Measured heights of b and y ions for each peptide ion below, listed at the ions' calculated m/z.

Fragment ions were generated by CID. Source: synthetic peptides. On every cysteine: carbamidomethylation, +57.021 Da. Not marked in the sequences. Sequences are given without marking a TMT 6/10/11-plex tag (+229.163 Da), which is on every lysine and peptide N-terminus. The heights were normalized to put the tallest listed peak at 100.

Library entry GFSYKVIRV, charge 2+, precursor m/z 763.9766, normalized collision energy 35
> 287.192 4 (b1)
> 434.260 4 (b2)
> 521.292 8 (b3)
> 547.350 4 (y7++)
> 570.845 8 (b6++)
> 627.387 28 (b7++)
> 684.355 48 (b4)
> 705.437 100 (b8++)
> 1006.661 4 (y6)
> 1041.613 4 (b5)
> 1093.693 8 (y7)
> 1240.761 4 (y8)
> 1253.766 8 (b7)

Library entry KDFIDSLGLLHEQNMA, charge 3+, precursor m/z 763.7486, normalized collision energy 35
> 351.731 35 (b2++)
> 425.265 11 (b3++)
> 463.197 5 (y4)
> 481.807 8 (b4++)
> 506.748 5 (y9++)
> 539.321 100 (b5++)
> 563.290 46 (y10++)
> 582.837 11 (b6++)
> 587.428 3 (b1)
> 592.240 5 (y5)
> 639.379 24 (b7++)
> 664.319 5 (y12++)
> 667.890 57 (b8++)
> 702.455 8 (b2)
> 720.861 5 (y13++)
> 724.432 57 (b9++)
> 729.298 22 (y6)
> 780.974 76 (b10++)
> 842.383 8 (y7)
> 849.523 46 (b3)
> 851.909 3 (y15++)
> 914.024 30 (b12++)
> 978.054 8 (b13++)
> 1012.488 8 (y9)
> 1035.075 19 (b14++)
> 1077.635 3 (b5)
> 1125.572 3 (y10)
> 1212.604 14 (y11)
> 1560.940 3 (b10)
> 1587.784 5 (y14)

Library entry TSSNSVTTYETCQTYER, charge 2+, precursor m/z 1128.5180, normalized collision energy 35
> 331.218 4 (b1)
> 418.250 4 (b2)
> 505.282 4 (b3)
> 568.273 7 (y4)
> 619.325 11 (b4)
> 675.785 4 (y10++)
> 706.357 44 (b5)
> 726.309 9 (y11++)
> 805.425 67 (b6)
> 856.362 17 (y6)
> 876.381 4 (y14++)
> 906.473 43 (b7)
> 957.409 74 (y7)
> 1007.521 39 (b8)
> 1086.452 69 (y8)
> 1170.584 24 (b9)
> 1249.515 56 (y9)
> 1299.627 61 (b10)
> 1350.563 48 (y10)
> 1400.674 24 (b11)
> 1451.611 100 (y11)
> 1550.679 11 (y12)
> 1637.711 30 (y13)
> 1688.764 4 (b13)
> 1751.754 4 (y14)
> 1789.811 4 (b14)
> 1838.786 9 (y15)
> 1925.818 19 (y16)

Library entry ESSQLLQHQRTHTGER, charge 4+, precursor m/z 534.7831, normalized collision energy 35
> 175.119 5 (y1)
> 231.619 1 (y4++)
> 286.151 1 (y7+++)
> 300.148 2 (y5++)
> 328.837 2 (y8+++)
> 350.672 1 (y6++)
> 359.213 4 (b1)
> 361.183 3 (y3)
> 374.523 14 (y9+++)
> 417.210 1 (y10+++)
> 428.723 11 (y7++)
> 446.245 9 (b2)
> 454.904 19 (y11+++)
> 462.231 12 (y4)
> 479.598 4 (b10+++)
> 492.752 50 (y8++)
> 513.281 36 (b11+++)
> 558.967 7 (b12+++)
> 561.282 87 (y9++)
> 564.296 5 (y14+++)
> 576.814 5 (b8++)
> 593.307 3 (y15+++)
> 599.290 6 (y5)
> 611.657 2 (b14+++)
> 625.311 100 (y10++)
> 640.843 5 (b9++)
> 654.671 24 (b15+++)
> 661.335 55 (b4)
> 681.853 77 (y11++)
> 700.337 4 (y6)
> 718.894 2 (b10++)
> 738.395 33 (y12++)
> 769.418 2 (b11++)
> 774.419 42 (b5)
> 887.504 8 (b6)
> 888.471 4 (b13++)
> 889.456 3 (y15++)
> 1015.562 5 (b7)

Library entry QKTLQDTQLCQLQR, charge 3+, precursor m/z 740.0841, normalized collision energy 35
> 358.229 2 (b1)
> 408.771 5 (b3++)
> 416.262 3 (y3)
> 465.313 7 (b4++)
> 473.250 1 (y7++)
> 529.342 6 (b5++)
> 544.320 1 (y4)
> 586.856 34 (b6++)
> 637.379 5 (b7++)
> 645.317 1 (y10++)
> 701.859 13 (y11++)
> 704.351 100 (y5)
> 715.487 2 (b2)
> 757.951 6 (b9++)
> 817.435 4 (y6)
> 837.966 2 (b10++)
> 901.995 5 (b11++)
> 929.618 1 (b4)
> 931.012 4 (y13++)
> 945.493 2 (y7)
> 958.537 3 (b12++)
> 1022.567 10 (b13++)
> 1046.541 17 (y8)
> 1161.568 4 (y9)
> 1172.704 1 (b6)
> 1289.627 2 (y10)

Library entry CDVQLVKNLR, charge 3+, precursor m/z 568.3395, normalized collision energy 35
> 175.119 6 (y1)
> 288.203 6 (y2)
> 390.201 4 (b1)
> 402.246 4 (y3)
> 429.790 4 (y5++)
> 486.332 24 (y6++)
> 505.228 44 (b2)
> 599.895 100 (y8++)
> 604.296 16 (b3)
> 651.386 12 (b7++)
> 657.409 8 (y9++)
> 708.408 32 (b8++)
> 732.355 8 (b4)
> 759.504 2 (y4)
> 764.950 74 (b9++)
> 845.439 4 (b5)
> 944.507 4 (b6)